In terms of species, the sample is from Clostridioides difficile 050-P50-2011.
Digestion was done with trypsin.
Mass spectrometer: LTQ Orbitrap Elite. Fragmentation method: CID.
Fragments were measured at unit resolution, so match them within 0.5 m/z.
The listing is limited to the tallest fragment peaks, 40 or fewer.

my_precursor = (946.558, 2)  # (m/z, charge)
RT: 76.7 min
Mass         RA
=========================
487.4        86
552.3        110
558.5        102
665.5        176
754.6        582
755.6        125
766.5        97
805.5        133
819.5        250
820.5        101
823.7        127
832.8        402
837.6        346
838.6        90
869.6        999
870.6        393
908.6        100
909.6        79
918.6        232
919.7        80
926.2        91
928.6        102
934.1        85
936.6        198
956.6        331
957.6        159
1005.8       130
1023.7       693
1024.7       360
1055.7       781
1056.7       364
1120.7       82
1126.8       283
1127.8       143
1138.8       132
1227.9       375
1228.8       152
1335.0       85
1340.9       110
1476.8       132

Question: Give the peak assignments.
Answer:
- y5, 487.4
- b5, 552.3
- y6, 558.5
- b6, 665.5
- y8, 754.6
- y8 iso1, 755.6
- b7, 766.5
- b8-H2O, 819.5
- b8-H2O iso1, 820.5
- y17-H2O^2, 823.7
- y17^2, 832.8
- b8, 837.6
- b8 iso1, 838.6
- y9, 869.6
- y9 iso1, 870.6
- a9, 908.6
- b9-H2O, 918.6
- b9, 936.6
- y10, 956.6
- y10 iso1, 957.6
- b10, 1023.7
- b10 iso1, 1024.7
- y11, 1055.7
- y11 iso1, 1056.7
- b11-H2O, 1120.7
- y12, 1126.8
- y12 iso1, 1127.8
- b11, 1138.8
- y13, 1227.9
- y13 iso1, 1228.8
- b13, 1335.0
- y14, 1340.9
- b15, 1476.8

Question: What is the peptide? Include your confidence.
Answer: DIPILITAVSDPVAAGLVK 99%

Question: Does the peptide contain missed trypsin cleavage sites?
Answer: No missed cleavages.